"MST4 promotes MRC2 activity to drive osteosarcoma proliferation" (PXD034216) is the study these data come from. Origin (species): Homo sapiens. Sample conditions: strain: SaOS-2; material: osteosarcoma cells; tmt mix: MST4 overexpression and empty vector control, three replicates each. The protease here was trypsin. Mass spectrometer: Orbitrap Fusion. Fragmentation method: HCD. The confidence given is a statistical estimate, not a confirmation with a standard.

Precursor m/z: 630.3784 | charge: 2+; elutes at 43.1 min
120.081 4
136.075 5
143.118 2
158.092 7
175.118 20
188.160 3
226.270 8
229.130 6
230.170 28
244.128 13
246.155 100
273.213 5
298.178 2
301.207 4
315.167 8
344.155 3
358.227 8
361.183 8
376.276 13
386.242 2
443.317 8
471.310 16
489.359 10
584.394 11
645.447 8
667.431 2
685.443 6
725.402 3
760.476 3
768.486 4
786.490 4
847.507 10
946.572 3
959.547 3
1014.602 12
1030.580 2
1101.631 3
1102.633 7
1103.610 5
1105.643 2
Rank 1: [+229.1629]-AGILTTLN[+0.9840]AR [99%]
Modified residues: a TMT 6/10/11-plex tag on the N-terminus and deamidation on N8
Chemical formula: C52[13C]4H99N14[15N]O17
Intensity explained: 69%
Backbone bonds with an ion: 9 of 9
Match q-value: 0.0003
Protein: DNA replication licensing factor MCM7 (MCM7, P33993)
Residues: 472-481
Protein's organism: Homo sapiens
Precursor neutral mass: 1258.742 Da
Explained peaks:
m/z 158.092: y1-17
m/z 175.118: y1
m/z 229.130: y2-17
m/z 230.170: whole tag
m/z 246.155: y2
m/z 273.213: a1
m/z 301.207: b1
m/z 344.155: y3-17
m/z 358.227: b2
m/z 361.183: y3
m/z 443.317: a3
m/z 471.310: b3
m/z 584.394: b4
m/z 667.431: b5-18
m/z 685.443: b5
m/z 768.486: b6-18
m/z 786.490: b6
m/z 959.547: y9
m/z 1014.602: b8